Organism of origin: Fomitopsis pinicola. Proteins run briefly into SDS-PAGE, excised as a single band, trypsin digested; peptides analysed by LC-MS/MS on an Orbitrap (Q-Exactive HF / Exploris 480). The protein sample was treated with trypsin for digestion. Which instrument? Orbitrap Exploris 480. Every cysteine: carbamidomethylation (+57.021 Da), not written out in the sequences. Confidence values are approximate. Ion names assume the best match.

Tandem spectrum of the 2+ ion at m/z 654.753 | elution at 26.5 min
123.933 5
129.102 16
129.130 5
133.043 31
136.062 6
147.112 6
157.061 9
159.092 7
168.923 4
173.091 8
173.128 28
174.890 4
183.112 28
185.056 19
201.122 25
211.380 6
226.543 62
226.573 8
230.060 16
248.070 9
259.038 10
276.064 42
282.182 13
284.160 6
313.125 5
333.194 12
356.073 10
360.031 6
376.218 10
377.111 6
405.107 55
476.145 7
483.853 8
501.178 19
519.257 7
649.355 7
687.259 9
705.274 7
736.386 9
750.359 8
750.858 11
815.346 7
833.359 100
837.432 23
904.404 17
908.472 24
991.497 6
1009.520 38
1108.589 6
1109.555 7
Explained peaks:
129.102: y1-H2O
133.043: a1
147.112: y1
159.092: immonium W
248.070: a2
276.064: b2
333.194: y2
377.111: a3
405.107: b3
476.145: b4
501.178: internal-PGCGE
519.257: y4
687.259: internal-PGCGEW
815.346: y7-H2O
833.359: y7
904.404: y8
Sequence: CDEAPGCGEWK
Match probability: 99%
Modified residues: only the fixed ones | Matched intensity: 44% | Backbone bonds with an ion: 6 of 10 | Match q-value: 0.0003 | Neutral mass: 1307.491 Da | Order not fixed by the main ion series: C1-D2, P5-C7, G8-E9